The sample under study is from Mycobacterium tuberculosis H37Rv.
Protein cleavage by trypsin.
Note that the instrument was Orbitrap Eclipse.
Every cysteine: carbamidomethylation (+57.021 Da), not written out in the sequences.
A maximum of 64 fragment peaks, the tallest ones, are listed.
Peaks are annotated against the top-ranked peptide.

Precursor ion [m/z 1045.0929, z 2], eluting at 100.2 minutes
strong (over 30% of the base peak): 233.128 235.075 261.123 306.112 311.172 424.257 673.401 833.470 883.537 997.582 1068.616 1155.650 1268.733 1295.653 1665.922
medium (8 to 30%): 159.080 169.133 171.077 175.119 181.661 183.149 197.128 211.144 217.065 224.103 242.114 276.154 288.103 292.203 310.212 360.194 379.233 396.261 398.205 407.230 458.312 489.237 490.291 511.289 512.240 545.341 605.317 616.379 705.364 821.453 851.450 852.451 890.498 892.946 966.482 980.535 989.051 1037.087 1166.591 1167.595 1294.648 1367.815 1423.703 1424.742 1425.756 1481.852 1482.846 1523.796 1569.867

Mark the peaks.
ion	m/z
y1 +R	175.119
y4 +GLI	458.312
y5 +S	545.341
y6 +A	616.379
y7 +G	673.401
y9 +PI	883.537
y10 +N	997.582
y11 +A	1068.616
y12 +S	1155.650
y13 +L	1268.733
y14 +V	1367.815
y16 +GG	1481.852
y18 +PS	1665.922
y18++	833.470
y19++ +N	890.498
b2 +LP	211.144
b3 +V	310.212
b4 +N	424.257
b9	821.453
b3-H2O	292.203
b4-NH3	407.230
b8-NH3	705.364
a2	183.149
a4	396.261
internal PV-CO	169.133
internal PV	197.128
internal PSG-H2O	224.103
internal PSG	242.114
internal PVN	311.172
internal VNPS	398.205
internal PSGGVL	511.289
y16 iso1	1482.846

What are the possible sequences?
LPVNPSGGVLSANPIGASGLIR 0.99
Probably co-isolated: M[Oxidation]SAPYVEGASIDFVDTIEK/2 at m/z 1044.49, with b2 235.075, y2 276.154, b3 306.112, y4 490.291, y5 605.317, y7 851.450, y8 966.482, y10 1166.591, y12 1294.648, y13 1423.703